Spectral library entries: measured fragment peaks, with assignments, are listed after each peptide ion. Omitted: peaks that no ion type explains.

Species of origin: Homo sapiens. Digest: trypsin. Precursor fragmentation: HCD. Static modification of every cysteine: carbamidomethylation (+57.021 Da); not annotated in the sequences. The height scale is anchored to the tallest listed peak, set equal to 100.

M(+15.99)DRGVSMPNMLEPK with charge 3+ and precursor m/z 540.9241
129.103	55	y1-H2O
147.114	12	y1
157.098	12	GV internal
212.104	49	PN internal
226.156	11	y2-H2O
244.130	13	GVS internal
244.167	73	y2
322.646	11	b6-H2O^2
331.653	13	b6^2
343.146	30	MPN internal
355.200	20	y3-H2O
359.174	17	NML internal
373.209	5	y3
406.204	9	y7-NH3^2
414.719	74	y7^2
456.229	13	PNML internal
486.294	21	y4
547.270	9	a5
568.243	9	b10^2
575.259	19	b5
585.272	38	PNMLE internal
617.336	27	y5
634.300	8	a6
644.285	43	b6-H2O
662.294	94	b6
729.338	19	b7-CH4SO
731.377	32	y6
765.342	38	a7
793.335	80	b7
811.403	14	y7-NH3
828.431	100	y7
1004.436	4	b9
Confidence: near certain

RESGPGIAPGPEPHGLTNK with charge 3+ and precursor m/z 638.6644
147.113	32	y1
173.091	12	y3-NH3^2
226.118	15	APG internal
242.150	12	GIA internal
381.177	19	PGPE internal
448.234	15	y8^2
496.763	13	y9^2
525.272	12	y10^2
532.309	15	y5
573.799	43	y11^2
584.278	71	b6
669.371	35	y6
697.361	59	b7
740.403	48	a8
766.420	50	y7
768.400	100	b8
922.465	17	b10
992.518	19	y9
1049.524	21	y10
1146.587	52	y11
1148.583	18	b12
Confidence: near certain